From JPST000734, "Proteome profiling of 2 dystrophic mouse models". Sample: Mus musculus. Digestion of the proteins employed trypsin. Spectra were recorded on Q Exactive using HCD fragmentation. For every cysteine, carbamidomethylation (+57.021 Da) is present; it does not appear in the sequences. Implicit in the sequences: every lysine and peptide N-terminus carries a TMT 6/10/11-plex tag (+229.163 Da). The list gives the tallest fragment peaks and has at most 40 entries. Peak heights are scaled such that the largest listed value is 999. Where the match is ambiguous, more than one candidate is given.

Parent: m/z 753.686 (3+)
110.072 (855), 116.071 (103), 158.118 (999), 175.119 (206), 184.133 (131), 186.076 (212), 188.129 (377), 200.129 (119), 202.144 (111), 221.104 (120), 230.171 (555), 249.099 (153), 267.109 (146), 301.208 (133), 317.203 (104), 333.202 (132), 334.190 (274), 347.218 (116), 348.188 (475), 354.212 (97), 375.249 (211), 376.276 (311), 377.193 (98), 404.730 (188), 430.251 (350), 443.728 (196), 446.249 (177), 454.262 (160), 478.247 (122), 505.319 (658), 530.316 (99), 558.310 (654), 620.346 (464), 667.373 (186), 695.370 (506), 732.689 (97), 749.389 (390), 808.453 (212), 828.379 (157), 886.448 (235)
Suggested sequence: AEQHLM[+15.9949]CEEHEDEK
Confidence in the match: near certain
Runners-up: none in contention
Modifications: oxidation on M6
Explained intensity: 63%
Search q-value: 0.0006
Protein: Tripartite motif-containing protein 54 (Trim54, Q9ERP3)
Protein positions: 120-133
Taxon: Mus musculus
Residues the ladder does not order: C7-E9
Fragment annotation:
110.072  imm H
230.171  whole tag
249.099  internal EH-H2O
267.109  internal EH
301.208  b1
348.188  b4++
376.276  y1
404.730  b5++
430.251  b2
443.728  y5++
478.247  b6++
505.319  y2
530.316  a3
558.310  b3
620.346  y3
667.373  a4
695.370  b4
749.389  y4
808.453  b5
886.448  y5